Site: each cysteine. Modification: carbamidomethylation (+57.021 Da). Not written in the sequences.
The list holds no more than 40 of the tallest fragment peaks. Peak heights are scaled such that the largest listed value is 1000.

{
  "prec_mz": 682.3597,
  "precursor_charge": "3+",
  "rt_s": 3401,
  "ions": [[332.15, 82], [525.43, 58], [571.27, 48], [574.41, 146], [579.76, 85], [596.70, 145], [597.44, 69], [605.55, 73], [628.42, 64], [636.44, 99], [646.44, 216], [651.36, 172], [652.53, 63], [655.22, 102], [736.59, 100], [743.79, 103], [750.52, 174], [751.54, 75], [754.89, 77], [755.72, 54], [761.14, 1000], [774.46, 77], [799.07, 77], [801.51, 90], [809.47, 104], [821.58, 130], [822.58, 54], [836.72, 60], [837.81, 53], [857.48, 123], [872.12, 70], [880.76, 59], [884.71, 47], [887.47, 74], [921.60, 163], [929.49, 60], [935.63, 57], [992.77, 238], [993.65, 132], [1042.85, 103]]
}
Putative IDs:
1) LQQEFQLTQQQVAEAVGK | very likely, 90%
Mods: none
Error: -0.8 ppm
Intensity explained: 27%
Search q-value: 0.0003
Peaks accounted for: b5+ = 646.44, b16++ = 921.60, y6+ = 574.41, b12++ = 736.59, y12++ = 636.44, y8+ = 801.51, y11++ = 579.76, b6+ = 774.46, b7+ = 887.47, b15++ = 872.12, b5-H2O+ = 628.42, y9+ = 929.49, b14++ = 836.72

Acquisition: The digest was prepared with trypsin. Fragment m/z values are accurate only to about 0.5.